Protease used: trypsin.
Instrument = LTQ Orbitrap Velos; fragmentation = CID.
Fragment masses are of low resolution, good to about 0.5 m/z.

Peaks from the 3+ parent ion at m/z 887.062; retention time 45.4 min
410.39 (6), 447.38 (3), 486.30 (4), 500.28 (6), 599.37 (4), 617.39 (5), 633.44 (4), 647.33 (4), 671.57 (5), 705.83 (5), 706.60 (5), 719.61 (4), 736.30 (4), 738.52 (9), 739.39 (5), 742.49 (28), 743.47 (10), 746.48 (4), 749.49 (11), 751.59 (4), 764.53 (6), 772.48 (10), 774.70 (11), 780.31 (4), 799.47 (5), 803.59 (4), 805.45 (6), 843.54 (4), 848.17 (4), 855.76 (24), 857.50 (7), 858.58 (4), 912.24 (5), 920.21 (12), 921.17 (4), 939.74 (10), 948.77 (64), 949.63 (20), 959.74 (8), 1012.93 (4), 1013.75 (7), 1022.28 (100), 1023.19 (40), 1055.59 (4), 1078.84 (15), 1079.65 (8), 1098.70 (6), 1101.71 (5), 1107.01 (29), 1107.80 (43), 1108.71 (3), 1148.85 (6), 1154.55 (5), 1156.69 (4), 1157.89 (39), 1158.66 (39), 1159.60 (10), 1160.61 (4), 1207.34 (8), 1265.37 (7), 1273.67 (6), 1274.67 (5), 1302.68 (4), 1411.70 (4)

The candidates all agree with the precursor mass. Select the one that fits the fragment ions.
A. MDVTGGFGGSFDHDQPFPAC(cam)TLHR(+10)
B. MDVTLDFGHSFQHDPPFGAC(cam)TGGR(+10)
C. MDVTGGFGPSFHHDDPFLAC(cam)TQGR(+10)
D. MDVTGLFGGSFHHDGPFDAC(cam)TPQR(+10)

D, i.e. MDVTGLFGGSFHHDGPFDAC(cam)TPQR(+10). Matched b and y ion counts: 6 for A, 4 for B, 9 for C and 23 for D.

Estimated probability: 0.99
Annotation: y3+ = 410.39, b4+ = 447.38, b5-H2O+ = 486.30, b6-H2O+ = 599.37, b6+ = 617.39, y5+ = 671.57, y12++ = 705.83, y20+++ = 738.52, y6+ = 742.49, y6+ 13C = 743.47, b7-H2O+ = 746.48, b14++ = 751.59, b7+ = 764.53, y21+++ = 772.48, y13++ = 774.70, y14++ = 848.17, y7+ = 857.50, y7+ 13C = 858.58, y16++ = 920.21, y17-H2O++ = 939.74, y17++ = 948.77, b18++ = 959.74, y18++ = 1022.28, y19++ = 1078.84, y9+ = 1101.71, y20++ = 1107.01, y21++ = 1157.89, y22++ = 1207.34, y11+ = 1273.67, y11+ 13C = 1274.67